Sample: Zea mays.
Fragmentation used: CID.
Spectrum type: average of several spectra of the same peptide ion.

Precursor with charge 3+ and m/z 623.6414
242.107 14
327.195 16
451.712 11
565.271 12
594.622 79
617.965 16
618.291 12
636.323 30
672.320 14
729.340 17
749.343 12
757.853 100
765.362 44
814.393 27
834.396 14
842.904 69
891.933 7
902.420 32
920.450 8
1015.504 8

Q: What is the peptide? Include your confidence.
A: SPGLGNVDNLHESSSLSR
How sure: high, 99%
Next best: -

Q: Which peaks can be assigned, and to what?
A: b3+ 242.107 | y8++ 451.712 | y10++ 565.271 | y17+++ 594.622 | y6+ 636.323 | y12++ 672.320 | y13++ 729.340 | y14-NH3++ 749.343 | y14++ 757.853 | y7+ 765.362 | y15++ 814.393 | y16-NH3++ 834.396 | y16++ 842.904 | y8+ 902.420 | y9+ 1015.504